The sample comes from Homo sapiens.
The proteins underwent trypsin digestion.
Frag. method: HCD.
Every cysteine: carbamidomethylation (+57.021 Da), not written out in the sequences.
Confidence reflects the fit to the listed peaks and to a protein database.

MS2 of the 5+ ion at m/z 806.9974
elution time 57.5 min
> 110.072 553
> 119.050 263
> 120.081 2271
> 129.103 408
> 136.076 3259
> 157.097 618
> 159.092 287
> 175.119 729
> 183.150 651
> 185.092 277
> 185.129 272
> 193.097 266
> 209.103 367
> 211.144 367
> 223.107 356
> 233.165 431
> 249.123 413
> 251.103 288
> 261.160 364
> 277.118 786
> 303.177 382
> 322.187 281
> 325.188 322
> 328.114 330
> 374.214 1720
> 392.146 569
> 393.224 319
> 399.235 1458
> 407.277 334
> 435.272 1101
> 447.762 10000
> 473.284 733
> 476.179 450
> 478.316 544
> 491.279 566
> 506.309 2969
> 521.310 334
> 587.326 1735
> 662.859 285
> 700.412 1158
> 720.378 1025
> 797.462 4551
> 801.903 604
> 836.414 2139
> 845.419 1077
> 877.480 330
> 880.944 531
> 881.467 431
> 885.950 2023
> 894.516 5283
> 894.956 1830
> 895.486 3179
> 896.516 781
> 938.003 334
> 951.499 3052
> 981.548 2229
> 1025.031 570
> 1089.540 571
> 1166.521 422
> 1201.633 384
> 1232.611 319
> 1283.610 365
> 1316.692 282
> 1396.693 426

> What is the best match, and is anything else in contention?
- ALIHAPPQRPQDDYSVLFEDTSYADGYSPPLNVAQR: near certain, 99%

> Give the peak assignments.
{"447.762": "y8++", "894.516": "y8+", "797.462": "y7+", "136.076": "Imm-Y", "951.499": "b17++", "506.309": "b5+", "120.081": "Imm-F", "981.548": "y9+", "836.414": "b15-H2O++", "885.950": "b16-H2O++", "894.956": "b16++", "587.326": "y5+", "374.214": "y3+", "399.235": "y7++", "700.412": "b7+", "435.272": "b4+", "845.419": "b15++", "720.378": "b13++", "277.118": "internal FE", "473.284": "y4+", "175.119": "y1+", "183.150": "internal PL-CO", "157.097": "internal SP-CO", "801.903": "b14++", "1025.031": "b18++", "392.146": "internal FED", "491.279": "y9++", "110.072": "Imm-H", "478.316": "a5+", "233.165": "internal LF-CO", "249.123": "internal FE-CO", "1201.633": "y11+", "303.177": "y2+", "209.103": "internal HA", "211.144": "internal PL", "261.160": "internal LF", "223.107": "internal YS-CO", "407.277": "a4+", "521.310": "internal PPLNV", "325.188": "internal PLN", "251.103": "internal YS", "662.859": "b12++", "322.187": "internal IHA", "185.092": "internal SP", "185.129": "b2+"}

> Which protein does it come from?
SAGA-associated factor 29 (SGF29, Q96ES7), residues 247 to 282.

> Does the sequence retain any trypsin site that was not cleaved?
It has none.